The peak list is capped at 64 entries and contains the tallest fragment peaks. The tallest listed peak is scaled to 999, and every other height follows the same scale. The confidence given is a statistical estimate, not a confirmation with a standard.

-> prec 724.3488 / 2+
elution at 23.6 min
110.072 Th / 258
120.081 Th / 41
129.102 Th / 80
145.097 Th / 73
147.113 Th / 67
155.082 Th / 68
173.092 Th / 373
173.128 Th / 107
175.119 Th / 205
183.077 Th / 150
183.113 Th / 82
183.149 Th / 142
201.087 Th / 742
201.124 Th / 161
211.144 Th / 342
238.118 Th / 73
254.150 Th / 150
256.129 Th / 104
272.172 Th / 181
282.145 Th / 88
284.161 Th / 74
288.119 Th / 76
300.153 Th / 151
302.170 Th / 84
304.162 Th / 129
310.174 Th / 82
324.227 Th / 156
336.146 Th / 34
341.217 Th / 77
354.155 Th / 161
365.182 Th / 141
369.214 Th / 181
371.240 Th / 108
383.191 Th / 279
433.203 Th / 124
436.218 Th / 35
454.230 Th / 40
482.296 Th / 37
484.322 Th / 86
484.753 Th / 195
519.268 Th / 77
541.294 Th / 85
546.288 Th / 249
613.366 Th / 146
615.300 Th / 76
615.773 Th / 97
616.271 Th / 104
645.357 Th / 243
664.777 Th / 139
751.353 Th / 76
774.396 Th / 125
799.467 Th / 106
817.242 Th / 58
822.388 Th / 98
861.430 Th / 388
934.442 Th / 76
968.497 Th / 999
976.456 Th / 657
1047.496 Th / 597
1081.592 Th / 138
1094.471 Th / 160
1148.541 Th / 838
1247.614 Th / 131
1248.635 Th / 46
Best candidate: EAVTADSEVLEER
Match confidence: 0.99
Could also be: n/a
Elemental formula: C59H98N16O26
Calculated monoisotopic mass: 1446.6838 Da
Error: -0.5 ppm
Share of listed intensity explained: 53%
Taxon: Homo sapiens
Observed mass: 1446.683 Da
Peak assignments:
110.072 Th / 258 ?
120.081 Th / 41 ?
129.102 Th / 80 ?
145.097 Th / 73 ?
147.113 Th / 67 ?
155.082 Th / 68 ?
173.092 Th / 373 a2
173.128 Th / 107 internal VT-CO
175.119 Th / 205 y1
183.077 Th / 150 b2-H2O
183.113 Th / 82 internal VT-H2O
183.149 Th / 142 ?
201.087 Th / 742 b2
201.124 Th / 161 internal VT
211.144 Th / 342 ?
238.118 Th / 73 ?
254.150 Th / 150 ?
256.129 Th / 104 ?
272.172 Th / 181 ?
282.145 Th / 88 b3-H2O
284.161 Th / 74 ?
288.119 Th / 76 internal TAD
300.153 Th / 151 b3
302.170 Th / 84 ?
304.162 Th / 129 y2
310.174 Th / 82 ?
324.227 Th / 156 ?
336.146 Th / 34 ?
341.217 Th / 77 ?
354.155 Th / 161 ?
365.182 Th / 141 ?
369.214 Th / 181 ?
371.240 Th / 108 ?
383.191 Th / 279 b4-H2O
433.203 Th / 124 y3
436.218 Th / 35 ?
454.230 Th / 40 b5-H2O
482.296 Th / 37 ?
484.322 Th / 86 ?
484.753 Th / 195 ?
519.268 Th / 77 ?
541.294 Th / 85 ?
546.288 Th / 249 y4
613.366 Th / 146 ?
615.300 Th / 76 y11-H2O²⁺
615.773 Th / 97 ?
616.271 Th / 104 ?
645.357 Th / 243 y5
664.777 Th / 139 ?
751.353 Th / 76 ?
774.396 Th / 125 y6
799.467 Th / 106 ?
817.242 Th / 58 ?
822.388 Th / 98 ?
861.430 Th / 388 y7
934.442 Th / 76 ?
968.497 Th / 999 ?
976.456 Th / 657 y8
1047.496 Th / 597 y9
1081.592 Th / 138 ?
1094.471 Th / 160 ?
1148.541 Th / 838 y10
1247.614 Th / 131 y11
1248.635 Th / 46 ?

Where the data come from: organism=Homo sapiens. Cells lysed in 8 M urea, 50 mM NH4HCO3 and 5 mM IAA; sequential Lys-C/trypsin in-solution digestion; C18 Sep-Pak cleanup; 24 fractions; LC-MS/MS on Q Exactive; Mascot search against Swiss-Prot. Sample conditions: run type: fraction series; strain: Hep3B; material: cells; health: hepatocellular carcinoma; method: Q Exactive, data-dependent LC-MS/MS; fraction: fraction 10. The spectra were recorded with HCD fragmentation.